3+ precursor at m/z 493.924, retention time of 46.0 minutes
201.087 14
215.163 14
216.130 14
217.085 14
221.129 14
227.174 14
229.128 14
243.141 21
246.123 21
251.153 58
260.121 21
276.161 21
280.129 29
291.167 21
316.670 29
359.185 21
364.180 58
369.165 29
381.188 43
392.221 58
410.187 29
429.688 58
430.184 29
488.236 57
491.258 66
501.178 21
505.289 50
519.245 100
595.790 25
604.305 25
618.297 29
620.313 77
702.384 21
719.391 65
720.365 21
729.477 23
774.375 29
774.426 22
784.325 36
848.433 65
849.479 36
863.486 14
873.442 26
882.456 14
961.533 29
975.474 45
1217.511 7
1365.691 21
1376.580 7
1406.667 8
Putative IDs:
#1 HLMHLEVDITGSK	almost certain
Mods: none
Formula: C64H106N18O20S
Theoretical neutral mass: 1478.7551 Da
Explained intensity: 48%
Precursor neutral mass: 1478.750 Da
Stretches of unproven order: H1-L2, M3-H4, G11-K13
Explained peaks: 216.130 is y2-H2O; 251.153 is b2; 291.167 is y3; 316.670 is b5²⁺; 364.180 is b3-H2O; 381.188 is b6²⁺; 392.221 is y4; 488.236 is b8²⁺; 505.289 is y5; 519.245 is b4; 620.313 is y6; 719.391 is y7; 848.433 is y8; 961.533 is y9; 975.474 is b8

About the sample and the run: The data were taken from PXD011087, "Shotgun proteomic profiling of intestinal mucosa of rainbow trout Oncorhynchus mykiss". In terms of species, the sample is from Oncorhynchus mykiss. Recorded for this sample: material: posterior intestinal mucosa; treatment: Yersinia ruckeri biotype 2 (A7959-11) bath exposure; time: 3 days post exposure; extract: FASP tryptic digest. The digestion used trypsin. The measurements were made on TripleTOF 5600.